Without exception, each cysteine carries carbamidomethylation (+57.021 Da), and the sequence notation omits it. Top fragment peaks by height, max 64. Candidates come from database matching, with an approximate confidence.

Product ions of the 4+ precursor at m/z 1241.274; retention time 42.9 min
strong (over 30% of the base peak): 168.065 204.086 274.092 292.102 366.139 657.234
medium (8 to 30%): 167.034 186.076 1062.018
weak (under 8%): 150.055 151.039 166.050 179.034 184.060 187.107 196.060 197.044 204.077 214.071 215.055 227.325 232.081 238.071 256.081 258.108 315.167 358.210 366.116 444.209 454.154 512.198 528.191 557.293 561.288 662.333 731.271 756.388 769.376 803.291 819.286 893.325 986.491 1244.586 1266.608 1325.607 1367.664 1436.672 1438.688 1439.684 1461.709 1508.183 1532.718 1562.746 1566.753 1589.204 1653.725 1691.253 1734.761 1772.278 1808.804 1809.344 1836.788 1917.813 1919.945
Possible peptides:
1) SVQEIQATFFYFTPNK carrying about 3042 Da of N-glycan of unsettled composition | probable, 90%
Ion assignments: 204.086 HexNAc oxonium | 366.139 HexHexNAc oxonium | 168.065 HexNAc-2H2O oxonium | 186.076 HexNAc-H2O oxonium | 1062.018 Y1++ | 528.191 Hex2HexNAc oxonium | 444.209 b4 | 1325.607 Y4++ | 1919.945 Y0 | 258.108 internal-QE | 1244.586 Y3++ | 557.293 b5 | 358.210 y3 | 1461.709 b12 | 986.491 b9-H2O | 756.388 b7 | 315.167 b3 | 1562.746 b13 | 187.107 b2

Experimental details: Protease: trypsin. The fragments were produced by HCD.